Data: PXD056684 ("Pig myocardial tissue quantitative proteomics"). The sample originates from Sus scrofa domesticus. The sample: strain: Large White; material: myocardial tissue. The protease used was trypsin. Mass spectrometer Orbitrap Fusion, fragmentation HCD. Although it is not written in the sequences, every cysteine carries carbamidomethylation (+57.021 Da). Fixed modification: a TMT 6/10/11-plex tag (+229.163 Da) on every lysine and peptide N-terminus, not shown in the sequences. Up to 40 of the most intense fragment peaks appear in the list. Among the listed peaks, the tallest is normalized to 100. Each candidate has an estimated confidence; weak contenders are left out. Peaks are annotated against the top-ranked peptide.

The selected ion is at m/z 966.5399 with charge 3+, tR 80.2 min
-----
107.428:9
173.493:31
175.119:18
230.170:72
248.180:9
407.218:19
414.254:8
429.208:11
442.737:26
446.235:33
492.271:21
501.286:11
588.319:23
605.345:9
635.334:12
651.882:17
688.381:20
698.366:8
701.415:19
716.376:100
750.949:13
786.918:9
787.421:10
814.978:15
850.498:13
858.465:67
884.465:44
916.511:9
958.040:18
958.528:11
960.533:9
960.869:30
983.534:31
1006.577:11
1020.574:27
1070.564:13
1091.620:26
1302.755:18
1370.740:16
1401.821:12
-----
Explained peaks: 175.119 [y1 +R]; 446.235 [y4 +PSS]; 858.465 [y8]; 1302.755 [y10 +SK]; 651.882 [y10²⁺]; 1401.821 [y11 +V]; 701.415 [y11²⁺]; 750.949 [y12²⁺ +V]; 814.978 [y14²⁺ +GA]; 850.498 [y15²⁺ +A]; 958.040 [y17²⁺ +SQ]; 1091.620 [y20²⁺ +PAV]; 414.254 [b2 +SP]; 501.286 [b3 +S]; 588.319 [b4 +S]; 716.376 [b5 +Q]; 884.465 [b7 +PA]; 983.534 [b8 +V]; 1070.564 [b9 +S]; 1020.574 [b17²⁺]; 429.208 [y4-NH3]; 698.366 [b5-H2O]; 688.381 [a5]; 960.533 [precursor-H2O³⁺]; 960.869 [precursor-NH3³⁺]; 230.170 [intact tag]
Proposed sequence: SPSSQPAVSQAGAVVSKPTTLPSSR 99%
Mods: only the fixed ones; Elemental formula: C119[13C]8H215N33[15N]2O41; Intensity explained: 77%; Bonds covered: 15 of 24; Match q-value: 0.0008; Order not fixed by the main ion series: S1-P2, P6-A7, G12-A13, S16-K17, P18-L21, P22-S24